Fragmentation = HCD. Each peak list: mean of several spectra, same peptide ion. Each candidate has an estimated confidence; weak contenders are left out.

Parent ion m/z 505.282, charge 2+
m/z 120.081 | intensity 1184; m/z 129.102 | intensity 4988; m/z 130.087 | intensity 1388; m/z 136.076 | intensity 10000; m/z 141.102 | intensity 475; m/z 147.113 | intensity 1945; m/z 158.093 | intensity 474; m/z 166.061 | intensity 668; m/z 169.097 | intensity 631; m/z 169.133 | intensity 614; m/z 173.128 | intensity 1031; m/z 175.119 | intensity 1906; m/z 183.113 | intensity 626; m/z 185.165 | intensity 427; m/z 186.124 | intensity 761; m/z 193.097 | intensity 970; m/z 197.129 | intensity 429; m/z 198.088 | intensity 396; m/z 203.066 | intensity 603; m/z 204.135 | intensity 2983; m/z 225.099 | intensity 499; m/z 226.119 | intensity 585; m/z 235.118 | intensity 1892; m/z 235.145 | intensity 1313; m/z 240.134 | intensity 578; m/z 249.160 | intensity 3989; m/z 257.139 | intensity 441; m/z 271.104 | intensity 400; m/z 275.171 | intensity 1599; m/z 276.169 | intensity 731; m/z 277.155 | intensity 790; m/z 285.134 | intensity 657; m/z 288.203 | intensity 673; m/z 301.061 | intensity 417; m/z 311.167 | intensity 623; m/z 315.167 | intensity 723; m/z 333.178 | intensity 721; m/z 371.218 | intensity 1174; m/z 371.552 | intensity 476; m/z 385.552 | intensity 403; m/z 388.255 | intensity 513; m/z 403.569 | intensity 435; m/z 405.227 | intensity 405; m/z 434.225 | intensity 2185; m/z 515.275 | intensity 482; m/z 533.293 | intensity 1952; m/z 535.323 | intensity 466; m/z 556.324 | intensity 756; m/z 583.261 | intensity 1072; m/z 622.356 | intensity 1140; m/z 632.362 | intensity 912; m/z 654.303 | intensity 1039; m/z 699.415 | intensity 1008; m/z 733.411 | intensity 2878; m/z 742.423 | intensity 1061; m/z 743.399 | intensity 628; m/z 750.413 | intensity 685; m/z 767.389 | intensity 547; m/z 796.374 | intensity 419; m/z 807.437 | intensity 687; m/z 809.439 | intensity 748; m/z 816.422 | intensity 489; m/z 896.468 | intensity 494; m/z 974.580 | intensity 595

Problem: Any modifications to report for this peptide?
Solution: No reportable modification.

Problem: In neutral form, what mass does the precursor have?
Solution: The m/z less the proton mass (1.00728), all multiplied by 2, is 1008.549 Da.

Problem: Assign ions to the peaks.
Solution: y1 +K (147.113) | y2 +G (204.135) | y3 +E (333.178) | y4 +T (434.225) | y5 +V (533.293) | y6 +V (632.362) | y7 +T (733.411) | y8 +Y (896.468) | b2 +LY (277.155) | y1-H2O (129.102) | y1-NH3 (130.087) | y2-H2O (186.124) | y3-H2O (315.167) | a2 (249.160) | imm Y (136.076)

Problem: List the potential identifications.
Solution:
1. LYTVVTEGK, almost certain

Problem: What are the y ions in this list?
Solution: y1, y2, y3, y4, y5, y6, y7 and y8.